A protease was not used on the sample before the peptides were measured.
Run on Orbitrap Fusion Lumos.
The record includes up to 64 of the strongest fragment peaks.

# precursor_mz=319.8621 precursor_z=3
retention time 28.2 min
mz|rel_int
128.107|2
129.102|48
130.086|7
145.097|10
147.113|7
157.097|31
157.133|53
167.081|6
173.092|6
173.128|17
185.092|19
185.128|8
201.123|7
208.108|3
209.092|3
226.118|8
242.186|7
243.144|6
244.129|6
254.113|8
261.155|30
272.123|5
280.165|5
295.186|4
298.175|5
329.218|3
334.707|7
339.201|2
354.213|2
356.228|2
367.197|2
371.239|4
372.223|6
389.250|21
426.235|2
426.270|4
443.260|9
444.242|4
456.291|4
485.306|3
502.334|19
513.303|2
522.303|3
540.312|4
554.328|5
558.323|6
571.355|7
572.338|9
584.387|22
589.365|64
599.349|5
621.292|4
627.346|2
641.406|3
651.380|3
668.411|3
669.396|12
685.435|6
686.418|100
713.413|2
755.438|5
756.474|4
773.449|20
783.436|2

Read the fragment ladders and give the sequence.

For precursor m/z 319.8621 and charge 3+: neutral mass 956.564 Da.

Beginning at water plus a proton (19.018), read the y ions from the C-terminus:
y1 147.113: +128.095 = K
y2 261.155: +114.042 = N
y3 389.250: +128.095 = K
y4 502.334: +113.084 = L/I
y5 589.365: +87.031 = S
y6 686.418: +97.053 = P
y7 773.449: +87.031 = S
Taking the last y ion from MH+ leaves 184.12 = a gap, perhaps A + L/I

Reading, N- to C-terminus: [gap 184.12]SPSLKNK (unresolved stretches are given as masses). Mass does not tell L from I, so L stands for either.

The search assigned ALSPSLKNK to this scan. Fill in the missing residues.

The gap of 184.12 is AL, calculated 184.121.
Total: 956.565 Da calculated, 956.564 Da from the precursor.

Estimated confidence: confident
Identified fragments: 147.113 y1, 261.155 y2, 389.250 y3, 502.334 y4, 589.365 y5, 295.186 y5^2, 686.418 y6, 773.449 y7, 185.128 b2, 129.102 y1-H2O, 130.086 y1-NH3, 243.144 y2-H2O, 244.129 y2-NH3, 371.239 y3-H2O, 372.223 y3-NH3, 485.306 y4-NH3, 571.355 y5-H2O, 572.338 y5-NH3, 668.411 y6-H2O, 669.396 y6-NH3, 334.707 y6-H2O^2, 755.438 y7-H2O, 157.133 a2, 157.097 int SP-CO, 167.081 int SP-H2O, 173.128 int LS-CO, 185.092 int SP, 201.123 int LS, 242.186 int LK, 254.113 int SPS-H2O, 272.123 int SPS, 280.165 int LSP-H2O, 298.175 int LSP, 329.218 int SLK, 356.228 int LKN, 426.270 int PSLK, 443.260 int SLKN, 540.312 int PSLKN